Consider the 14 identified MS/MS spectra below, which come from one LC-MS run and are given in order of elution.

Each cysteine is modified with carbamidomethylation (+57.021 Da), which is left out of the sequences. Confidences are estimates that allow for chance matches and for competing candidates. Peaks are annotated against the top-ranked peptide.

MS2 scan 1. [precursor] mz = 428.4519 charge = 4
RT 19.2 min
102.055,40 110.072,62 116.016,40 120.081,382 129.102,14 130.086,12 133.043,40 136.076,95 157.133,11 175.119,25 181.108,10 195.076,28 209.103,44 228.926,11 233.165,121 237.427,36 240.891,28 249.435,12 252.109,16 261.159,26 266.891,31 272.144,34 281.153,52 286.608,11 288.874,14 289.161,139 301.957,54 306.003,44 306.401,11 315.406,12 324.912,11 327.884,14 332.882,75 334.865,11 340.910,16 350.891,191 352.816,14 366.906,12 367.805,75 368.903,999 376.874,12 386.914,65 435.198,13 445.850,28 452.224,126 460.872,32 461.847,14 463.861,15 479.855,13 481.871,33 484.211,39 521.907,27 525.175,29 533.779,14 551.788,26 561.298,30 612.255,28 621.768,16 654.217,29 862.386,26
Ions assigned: 561.298 is y4 | 281.153 is y4^2 | 862.386 is y7 +GED | 621.768 is y10^2 +NHE | 484.211 is y12^3 +AH | 521.907 is y13^3 +L | 261.159 is b2 +FL | 129.102 is y1-18 | 130.086 is y1-17 | 272.144 is y4-18^2 | 233.165 is a2 | 102.055 is imm. E | 110.072 is imm. H | 120.081 is imm. F
Sequence: FLAHNHEGEDEREK
How sure: very likely
Modifications: none

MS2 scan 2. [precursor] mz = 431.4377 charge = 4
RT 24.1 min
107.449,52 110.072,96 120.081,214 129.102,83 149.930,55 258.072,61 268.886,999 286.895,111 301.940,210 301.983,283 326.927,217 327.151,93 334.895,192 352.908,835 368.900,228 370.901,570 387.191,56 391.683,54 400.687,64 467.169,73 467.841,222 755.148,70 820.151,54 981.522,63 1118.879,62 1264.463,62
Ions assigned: 467.169 is y3 +CCK | 327.151 is b5^2 | 400.687 is b6^2 +F | 129.102 is y1-18 | 391.683 is b6-18^2 | 110.072 is imm. H | 120.081 is imm. F
Sequence: HREETFAQQECCK
How sure: very likely
Modifications: only the fixed ones

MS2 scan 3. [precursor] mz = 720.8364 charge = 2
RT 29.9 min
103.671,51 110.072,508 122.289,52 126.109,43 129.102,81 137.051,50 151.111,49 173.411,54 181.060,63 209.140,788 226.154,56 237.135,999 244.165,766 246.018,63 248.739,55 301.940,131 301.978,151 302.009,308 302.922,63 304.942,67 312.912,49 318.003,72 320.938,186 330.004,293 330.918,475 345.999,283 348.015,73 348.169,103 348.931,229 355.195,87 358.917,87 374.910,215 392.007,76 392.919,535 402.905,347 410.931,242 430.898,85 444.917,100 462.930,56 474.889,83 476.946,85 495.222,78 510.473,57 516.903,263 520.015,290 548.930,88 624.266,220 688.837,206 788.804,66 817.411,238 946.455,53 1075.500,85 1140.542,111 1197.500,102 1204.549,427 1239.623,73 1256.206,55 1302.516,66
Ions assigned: 244.165 is y2 +PK | 817.411 is y7 | 946.455 is y8 +E | 1075.500 is y9 +E | 1204.549 is y10 +E | 237.135 is b2 +HV | 495.222 is b4 +EE | 624.266 is b5 +E | 1197.500 is b10 | 129.102 is y1-18 | 226.154 is y2-18 | 355.195 is y3-18 | 1140.542 is y10-64 | 348.169 is b3-18 | 209.140 is a2 | 688.837 is prec-64^2 | 110.072 is imm. H
Sequence: HVEEEPTM[Oxidation]VEPK
How sure: very likely
Modifications: oxidation on M8

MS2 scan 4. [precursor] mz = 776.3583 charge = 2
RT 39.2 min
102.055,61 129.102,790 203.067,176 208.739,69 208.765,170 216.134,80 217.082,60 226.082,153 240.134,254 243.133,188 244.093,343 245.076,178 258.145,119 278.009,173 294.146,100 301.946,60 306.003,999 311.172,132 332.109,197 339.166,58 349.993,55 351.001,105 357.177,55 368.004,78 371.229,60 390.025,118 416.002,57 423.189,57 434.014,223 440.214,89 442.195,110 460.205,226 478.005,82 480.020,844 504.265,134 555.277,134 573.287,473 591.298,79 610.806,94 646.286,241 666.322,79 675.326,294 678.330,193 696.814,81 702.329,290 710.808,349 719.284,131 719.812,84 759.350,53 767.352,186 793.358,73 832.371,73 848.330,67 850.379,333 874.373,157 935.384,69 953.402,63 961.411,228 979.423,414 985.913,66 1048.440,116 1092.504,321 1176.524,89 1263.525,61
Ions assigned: 504.265 is y4 | 591.298 is y5 +S | 678.330 is y6 +S | 793.358 is y7 +D | 850.379 is y8 +G | 979.423 is y9 +E | 1092.504 is y10 +I | 610.806 is y11^2 +K | 675.326 is y12^2 +E | 203.067 is b2 +SD | 332.109 is b3 +E | 460.205 is b4 +K | 573.287 is b5 +I | 702.329 is b6 +E | 759.350 is b7 +G | 874.373 is b8 +D | 961.411 is b9 +S | 1048.440 is b10 +S | 646.286 is b12^2 +KD | 710.808 is b13^2 +E | 243.133 is y2-18 | 832.371 is y8-18 | 666.322 is y12-18^2 | 442.195 is b4-18 | 555.277 is b5-18 | 767.352 is prec-18^2 | 216.134 is internal SK | 217.082 is internal DE-28 | 240.134 is internal EK-18 | 245.076 is internal DE | 258.145 is internal EK | 371.229 is internal EKI | 102.055 is imm. E
Sequence: SDEKIEGDSSKDEL
How sure: near certain
Modifications: none

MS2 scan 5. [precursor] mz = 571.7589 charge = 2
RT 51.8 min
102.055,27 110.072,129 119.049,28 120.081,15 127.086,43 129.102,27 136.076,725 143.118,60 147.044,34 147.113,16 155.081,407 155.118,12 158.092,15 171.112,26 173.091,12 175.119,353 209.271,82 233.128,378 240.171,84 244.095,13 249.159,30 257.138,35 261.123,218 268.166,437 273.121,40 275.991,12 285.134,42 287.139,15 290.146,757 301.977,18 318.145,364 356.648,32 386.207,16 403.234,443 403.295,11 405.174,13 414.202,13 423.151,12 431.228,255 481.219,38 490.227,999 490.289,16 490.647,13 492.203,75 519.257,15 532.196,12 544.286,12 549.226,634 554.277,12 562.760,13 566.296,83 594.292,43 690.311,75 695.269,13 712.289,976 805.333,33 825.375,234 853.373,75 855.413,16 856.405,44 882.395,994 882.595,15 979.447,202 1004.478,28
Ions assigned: 175.119 is y1 +R | 290.146 is y2 +D | 405.174 is y3 +D | 492.203 is y4 +S | 549.226 is y5 +G | 712.289 is y6 +Y | 356.648 is y6^2 | 825.375 is y7 +L | 882.395 is y8 +G | 979.447 is y9 +P | 490.227 is y9^2 | 261.123 is b2 +YP | 318.145 is b3 +G | 431.228 is b4 +L | 594.292 is b5 +Y | 853.373 is b8 +GSD | 158.092 is y1-17 | 273.121 is y2-17 | 532.196 is y5-17 | 695.269 is y6-17 | 481.219 is y9-18^2 | 233.128 is a2 | 403.234 is a4 | 566.296 is a5 | 127.086 is internal PG-28 | 143.118 is internal GL-28 | 155.081 is internal PG | 171.112 is internal GL | 268.166 is internal PGL | 423.151 is internal YGSD | 136.076 is imm. Y
Sequence: YPGLYGSDDR
How sure: near certain
Modifications: none

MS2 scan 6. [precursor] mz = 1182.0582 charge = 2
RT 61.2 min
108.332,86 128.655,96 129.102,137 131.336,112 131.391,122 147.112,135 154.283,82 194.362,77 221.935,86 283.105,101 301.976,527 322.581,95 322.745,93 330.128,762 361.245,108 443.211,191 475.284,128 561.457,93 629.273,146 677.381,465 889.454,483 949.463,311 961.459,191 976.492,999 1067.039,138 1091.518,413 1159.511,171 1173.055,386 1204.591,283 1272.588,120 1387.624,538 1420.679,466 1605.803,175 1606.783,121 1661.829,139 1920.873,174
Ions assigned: 147.112 is y1 +K | 361.245 is y3 +TI | 475.284 is y4 +N | 677.381 is y6 +TT | 889.454 is y8 +PD | 976.492 is y9 +S | 1091.518 is y10 +D | 1204.591 is y11 +I | 1420.679 is y13 +TD | 1605.803 is y15 +GK | 1920.873 is y18 +GEE | 1067.039 is y20^2 +VL | 330.128 is b3 +DDV | 443.211 is b4 +L | 629.273 is b6 +GE | 1159.511 is b11 | 1272.588 is b12 +I | 1387.624 is b13 +D | 129.102 is y1-18 | 1173.055 is prec-18^2
Sequence: DDVLGEEGKTDIDSPDTTNTIK
How sure: near certain
Modifications: none

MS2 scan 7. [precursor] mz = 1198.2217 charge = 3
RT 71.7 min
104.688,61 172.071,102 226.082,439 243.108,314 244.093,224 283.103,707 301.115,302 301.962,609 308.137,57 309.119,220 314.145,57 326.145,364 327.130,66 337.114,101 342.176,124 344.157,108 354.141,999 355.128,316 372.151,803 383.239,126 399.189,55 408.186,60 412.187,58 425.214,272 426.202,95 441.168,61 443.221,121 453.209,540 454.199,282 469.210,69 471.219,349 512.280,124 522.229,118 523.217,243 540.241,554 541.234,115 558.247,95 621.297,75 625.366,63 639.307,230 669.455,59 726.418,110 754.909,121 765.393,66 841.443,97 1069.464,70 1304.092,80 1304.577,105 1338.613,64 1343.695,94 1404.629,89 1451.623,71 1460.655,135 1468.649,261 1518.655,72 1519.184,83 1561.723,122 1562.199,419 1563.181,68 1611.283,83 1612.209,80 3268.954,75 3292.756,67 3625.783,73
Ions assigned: 383.239 is y3 +HVK | 512.280 is y4 +E | 625.366 is y5 +I | 726.418 is y6 +T | 841.443 is y7 +D | 1343.695 is y12 | 1304.092 is y24^2 | 1468.649 is y27^2 +ETV | 1561.723 is y29^2 +SV | 244.093 is b2 +EN | 301.115 is b3 +G | 372.151 is b4 +A | 471.219 is b5 +V | 558.247 is b6 +S | 226.082 is b2-18 | 283.103 is b3-18 | 354.141 is b4-18 | 355.128 is b4-17 | 453.209 is b5-18 | 454.199 is b5-17 | 540.241 is b6-18 | 541.234 is b6-17 | 639.307 is b7-18 | 344.157 is a4 | 443.221 is a5 | 172.071 is internal NG | 243.108 is internal QN | 342.176 is internal NGAV
Sequence: ENGAVSVETVDTTSESQNENSANSSTLDTIEHVK
How sure: very likely
Modifications: none

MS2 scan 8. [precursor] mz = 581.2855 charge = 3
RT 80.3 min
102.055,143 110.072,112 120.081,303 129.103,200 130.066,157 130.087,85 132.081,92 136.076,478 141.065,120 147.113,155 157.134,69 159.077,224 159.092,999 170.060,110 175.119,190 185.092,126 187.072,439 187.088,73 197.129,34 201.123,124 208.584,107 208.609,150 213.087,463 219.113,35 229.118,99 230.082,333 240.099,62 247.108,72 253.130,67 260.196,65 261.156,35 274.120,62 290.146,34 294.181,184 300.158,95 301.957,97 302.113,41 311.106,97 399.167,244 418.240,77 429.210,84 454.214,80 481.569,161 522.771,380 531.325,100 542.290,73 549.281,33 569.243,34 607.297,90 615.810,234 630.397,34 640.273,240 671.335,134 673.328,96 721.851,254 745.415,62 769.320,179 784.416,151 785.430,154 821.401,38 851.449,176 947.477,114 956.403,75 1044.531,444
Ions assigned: 175.119 is y1 +R | 290.146 is y2 +D | 418.240 is y3 +K | 531.325 is y4 +L | 630.397 is y5 +V | 745.415 is y6 +D | 947.477 is y8 +SD | 1044.531 is y9 +P | 522.771 is y9^2 | 615.810 is y10^2 +W | 673.328 is y11^2 +D | 721.851 is y12^2 +P | 481.569 is y12^3 | 187.072 is b2 +GE | 300.158 is b3 +L | 607.297 is y10-17^2 | 159.077 is a2 | 399.167 is internal PDW | 102.055 is imm. E | 159.092 is imm. W
Sequence: GELPDWPSDDVLKDR
How sure: near certain
Modifications: none

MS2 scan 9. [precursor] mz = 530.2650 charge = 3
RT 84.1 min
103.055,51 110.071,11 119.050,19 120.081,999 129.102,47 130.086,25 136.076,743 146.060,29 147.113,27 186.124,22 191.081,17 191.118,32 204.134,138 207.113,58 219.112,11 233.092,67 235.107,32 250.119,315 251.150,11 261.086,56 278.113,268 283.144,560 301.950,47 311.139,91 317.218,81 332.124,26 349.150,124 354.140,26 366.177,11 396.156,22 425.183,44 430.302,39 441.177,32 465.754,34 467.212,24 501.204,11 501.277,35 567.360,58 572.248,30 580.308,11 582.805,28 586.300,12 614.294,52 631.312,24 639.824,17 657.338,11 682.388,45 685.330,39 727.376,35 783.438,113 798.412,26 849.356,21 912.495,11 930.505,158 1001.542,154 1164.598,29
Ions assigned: 147.113 is y1 +K | 204.134 is y2 +G | 317.218 is y3 +L | 430.302 is y4 +I | 567.360 is y5 +H | 682.388 is y6 +D | 783.438 is y7 +T | 930.505 is y8 +F | 465.754 is y8^2 | 1001.542 is y9 +A | 501.277 is y9^2 | 1164.598 is y10 +Y | 582.805 is y10^2 | 639.824 is y11^2 +N | 311.139 is b2 +FY | 425.183 is b3 +N | 129.102 is y1-18 | 130.086 is y1-17 | 186.124 is y2-18 | 912.495 is y8-18 | 631.312 is y11-17^2 | 283.144 is a2 | 191.118 is internal AF-28 | 207.113 is internal YA-28 | 219.112 is internal AF | 235.107 is internal YA | 250.119 is internal YN-28 | 251.150 is internal HI | 278.113 is internal YN | 349.150 is internal NYA | 354.140 is internal TDH | 366.177 is internal DHI | 441.177 is internal YNY | 110.071 is imm. H | 120.081 is imm. F | 136.076 is imm. Y
Sequence: FYNYAFTDHILGK
How sure: near certain
Modifications: none

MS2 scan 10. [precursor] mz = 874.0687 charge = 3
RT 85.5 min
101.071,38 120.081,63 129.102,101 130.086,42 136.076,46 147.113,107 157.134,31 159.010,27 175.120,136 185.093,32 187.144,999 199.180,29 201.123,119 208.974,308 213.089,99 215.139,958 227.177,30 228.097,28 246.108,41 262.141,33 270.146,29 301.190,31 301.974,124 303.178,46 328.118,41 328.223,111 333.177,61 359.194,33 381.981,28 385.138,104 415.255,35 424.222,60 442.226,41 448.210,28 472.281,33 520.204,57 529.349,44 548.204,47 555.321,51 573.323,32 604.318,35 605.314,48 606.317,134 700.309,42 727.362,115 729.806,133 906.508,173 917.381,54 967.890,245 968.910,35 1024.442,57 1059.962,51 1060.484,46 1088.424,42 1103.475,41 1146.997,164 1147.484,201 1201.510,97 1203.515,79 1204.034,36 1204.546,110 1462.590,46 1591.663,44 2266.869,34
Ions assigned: 175.120 is y1 +R | 1591.663 is y14 | 917.381 is y16^2 +NQ | 967.890 is y17^2 +T | 1024.442 is y18^2 +I | 1059.962 is y19^2 +A | 1103.475 is y20^2 +S | 1146.997 is y21^2 +S | 1203.515 is y22^2 +I | 215.139 is b2 +TL | 328.223 is b3 +I | 415.255 is b4 +S | 573.323 is b6 +SA | 555.321 is b6-18 | 187.144 is a2 | 199.180 is internal LI-28 | 201.123 is internal IS | 227.177 is internal LI | 228.097 is internal SSA-18 | 246.108 is internal SSA | 359.194 is internal ISSA | 101.071 is imm. Q | 120.081 is imm. F | 136.076 is imm. Y
Sequence: TLISSAITNQGTCLDGFSYDDADR
How sure: very likely
Modifications: only the fixed ones

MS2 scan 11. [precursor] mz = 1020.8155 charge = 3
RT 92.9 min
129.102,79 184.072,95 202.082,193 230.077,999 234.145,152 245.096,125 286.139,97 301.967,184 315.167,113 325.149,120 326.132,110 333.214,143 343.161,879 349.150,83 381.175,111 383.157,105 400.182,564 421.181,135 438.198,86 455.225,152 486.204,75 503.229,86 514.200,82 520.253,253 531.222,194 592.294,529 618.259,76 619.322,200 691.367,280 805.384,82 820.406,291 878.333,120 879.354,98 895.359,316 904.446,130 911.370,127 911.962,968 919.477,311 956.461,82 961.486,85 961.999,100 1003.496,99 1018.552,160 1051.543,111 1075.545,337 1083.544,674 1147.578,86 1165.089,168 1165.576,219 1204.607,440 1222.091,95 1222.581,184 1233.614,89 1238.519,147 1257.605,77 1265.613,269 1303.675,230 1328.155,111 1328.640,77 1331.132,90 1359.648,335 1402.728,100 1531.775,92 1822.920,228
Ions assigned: 234.145 is y2 +SK | 333.214 is y3 +V | 592.294 is y6 +GSD | 691.367 is y7 +V | 820.406 is y8 +E | 919.477 is y9 +V | 1018.552 is y10 +V | 1147.578 is y11 +E | 1204.607 is y12 +G | 1303.675 is y13 +V | 1402.728 is y14 +V | 1531.775 is y15 +E | 1822.920 is y18 +PGH | 911.962 is y18^2 | 961.486 is y19^2 +V | 1083.544 is y21^2 +PM[Oxidation] | 1165.089 is y22^2 +Y | 1222.091 is y23^2 +N | 1265.613 is y24^2 +S | 1331.132 is y25^2 +M | 1359.648 is y26^2 +G | 230.077 is b2 +ND | 343.161 is b3 +L | 400.182 is b4 +G | 531.222 is b5 +M | 618.259 is b6 +S | 895.359 is b8 +NY | 1238.519 is b11 +PM[Oxidation]V | 129.102 is y1-18 | 1051.543 is y21-64^2 | 1233.614 is y24-64^2 | 325.149 is b3-18 | 326.132 is b3-17 | 383.157 is b4-17 | 514.200 is b5-17 | 878.333 is b8-17 | 202.082 is a2 | 315.167 is a3 | 503.229 is a5 | 245.096 is internal PM[Oxidation] | 286.139 is internal DLG | 421.181 is internal PGHE | 520.253 is internal PGHEV | 619.322 is internal PGHEVV
Sequence: NDLGMSNYPM[Oxidation]VPGHEVVGEVVEVGSDVSK
How sure: near certain
Modifications: oxidation on M10

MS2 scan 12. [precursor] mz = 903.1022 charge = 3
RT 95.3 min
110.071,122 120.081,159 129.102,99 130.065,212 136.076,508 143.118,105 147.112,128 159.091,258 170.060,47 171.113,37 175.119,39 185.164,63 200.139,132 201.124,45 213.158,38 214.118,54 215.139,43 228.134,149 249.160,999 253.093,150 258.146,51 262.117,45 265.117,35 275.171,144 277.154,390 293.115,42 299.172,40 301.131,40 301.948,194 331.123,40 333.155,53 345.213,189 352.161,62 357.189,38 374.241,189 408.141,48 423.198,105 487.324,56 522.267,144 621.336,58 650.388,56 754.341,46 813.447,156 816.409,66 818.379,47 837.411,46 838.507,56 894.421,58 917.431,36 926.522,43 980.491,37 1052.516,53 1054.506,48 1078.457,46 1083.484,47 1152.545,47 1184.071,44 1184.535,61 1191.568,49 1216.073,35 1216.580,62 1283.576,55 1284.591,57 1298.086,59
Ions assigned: 147.112 is y1 +K | 275.171 is y2 +Q | 374.241 is y3 +V | 487.324 is y4 +I | 650.388 is y5 +Y | 813.447 is y6 +Y | 926.522 is y7 +I | 1216.073 is y20^2 | 277.154 is b2 +LY | 129.102 is y1-18 | 258.146 is y2-17 | 1184.071 is y20-64^2 | 249.160 is a2 | 143.118 is internal GL-28 | 171.113 is internal GL | 185.164 is internal IV-28 | 200.139 is internal NI-28 | 213.158 is internal IV | 228.134 is internal NI | 265.117 is internal YE-28 | 293.115 is internal YE | 299.172 is internal GLQ | 408.141 is internal YED | 110.071 is imm. H | 120.081 is imm. F | 136.076 is imm. Y | 1216.580 is y20^2+i
Sequence: LYEDGGLQHVFM[Oxidation]M[Oxidation]NNIYYIVQK
How sure: very likely
Modifications: oxidation on M12 and oxidation on M13

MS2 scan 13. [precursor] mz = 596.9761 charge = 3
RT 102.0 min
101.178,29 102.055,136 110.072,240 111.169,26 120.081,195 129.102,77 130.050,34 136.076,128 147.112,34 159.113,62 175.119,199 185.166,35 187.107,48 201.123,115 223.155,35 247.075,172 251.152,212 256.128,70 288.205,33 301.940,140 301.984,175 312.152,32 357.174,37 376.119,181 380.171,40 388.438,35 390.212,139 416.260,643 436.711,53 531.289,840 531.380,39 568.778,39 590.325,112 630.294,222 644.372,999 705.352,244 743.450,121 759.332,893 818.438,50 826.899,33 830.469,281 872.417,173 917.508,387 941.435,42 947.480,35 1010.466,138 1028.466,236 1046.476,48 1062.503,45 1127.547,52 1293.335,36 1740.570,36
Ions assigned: 175.119 is y1 +R | 288.205 is y2 +L | 416.260 is y4 +GA | 531.289 is y5 +D | 644.372 is y6 +I | 743.450 is y7 +V | 830.469 is y8 +S | 917.508 is y9 +S | 251.152 is b2 +HL | 630.294 is b5 +SYE | 759.332 is b6 +E | 380.171 is b6^2 | 872.417 is b7 +I | 436.711 is b7^2 | 1046.476 is b9 +SS | 941.435 is b8-18 | 1028.466 is b9-18 | 1127.547 is b10-18 | 223.155 is a2 | 159.113 is internal SV-28 | 187.107 is internal SV | 201.123 is internal LS | 102.055 is imm. E | 110.072 is imm. H | 136.076 is imm. Y
Sequence: HLSYEEISSVIDGALR
How sure: near certain
Modifications: none

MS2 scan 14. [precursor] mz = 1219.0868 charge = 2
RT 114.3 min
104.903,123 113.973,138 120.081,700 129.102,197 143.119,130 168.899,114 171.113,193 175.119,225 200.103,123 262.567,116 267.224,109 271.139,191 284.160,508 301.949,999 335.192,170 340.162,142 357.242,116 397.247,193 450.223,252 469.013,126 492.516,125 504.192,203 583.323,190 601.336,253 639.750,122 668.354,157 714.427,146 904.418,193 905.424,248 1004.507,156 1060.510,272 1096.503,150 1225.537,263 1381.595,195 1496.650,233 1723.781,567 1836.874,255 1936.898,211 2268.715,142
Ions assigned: 335.192 is y3 +STK | 450.223 is y4 +D | 1096.503 is y10 | 1225.537 is y11 +E | 1381.595 is y13 +GV | 1496.650 is y14 +D | 1723.781 is y17 +GAV | 1836.874 is y18 +I | 1060.510 is y21^2 +PSV | 171.113 is b2 +AV | 601.336 is b6 | 714.427 is b7 +I | 129.102 is y1-18 | 583.323 is b6-18 | 143.119 is a2 | 284.160 is internal PSV | 397.247 is internal PSVI | 120.081 is imm. F
Sequence: AVFPSVIGAVDGVEAM[Oxidation]DVDVDSTK
How sure: very likely
Modifications: oxidation on M16

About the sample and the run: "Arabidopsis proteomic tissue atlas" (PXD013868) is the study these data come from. Material from Arabidopsis thaliana was analysed. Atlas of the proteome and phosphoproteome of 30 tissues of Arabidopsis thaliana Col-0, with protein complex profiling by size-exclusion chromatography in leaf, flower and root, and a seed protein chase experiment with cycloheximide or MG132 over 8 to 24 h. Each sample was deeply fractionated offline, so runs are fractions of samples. Conditions of this sample: strain: Columbia-0; genotype: wild type. Proteolysis: trypsin. Instrument: Q Exactive HF; fragmentation: HCD.